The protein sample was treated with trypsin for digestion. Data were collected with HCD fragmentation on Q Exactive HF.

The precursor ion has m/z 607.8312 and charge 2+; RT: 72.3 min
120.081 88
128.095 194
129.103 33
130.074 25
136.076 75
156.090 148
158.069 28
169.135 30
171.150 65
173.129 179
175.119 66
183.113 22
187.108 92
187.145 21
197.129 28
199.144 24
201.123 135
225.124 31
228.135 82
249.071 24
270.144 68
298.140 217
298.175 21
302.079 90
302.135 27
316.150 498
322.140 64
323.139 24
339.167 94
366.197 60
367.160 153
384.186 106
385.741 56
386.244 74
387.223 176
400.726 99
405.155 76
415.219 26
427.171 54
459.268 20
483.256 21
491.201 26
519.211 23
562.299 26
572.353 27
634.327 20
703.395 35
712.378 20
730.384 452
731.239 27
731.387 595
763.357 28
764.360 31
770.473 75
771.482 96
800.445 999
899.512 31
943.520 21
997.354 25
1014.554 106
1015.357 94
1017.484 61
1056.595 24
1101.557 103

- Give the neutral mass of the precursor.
  Neutral mass: 1213.648 Da; formula: (m/z − 1.00728) × 2.

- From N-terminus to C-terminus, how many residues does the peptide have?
  Its length is 11 residues.

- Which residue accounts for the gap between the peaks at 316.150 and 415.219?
  A residue mass of 99.068, that of valine (V), matches the observed gap of 99.069.

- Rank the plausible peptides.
  ISDVPMIQGVR
Assignment confidence: almost certain

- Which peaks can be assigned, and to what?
  800.445 is y7 | 316.150 is b3 | 298.140 is b3-H2O | 173.129 is a2 | 387.223 is a4 | 201.123 is b2 | 400.726 is y7++ | 175.119 is y1 | 703.395 is y6 | 899.512 is y8 | 169.135 is internal VP-CO | 197.129 is internal VP | 572.353 is y5 | 302.135 is internal SDV | 415.219 is b4 | 183.113 is b2-H2O | 459.268 is y4

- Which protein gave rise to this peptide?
  Glycosyltransferase (BSQ49_05265, A0A3Q8CK70, Liquorilactobacillus hordei), residues 149 to 159.

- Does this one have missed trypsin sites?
  None present.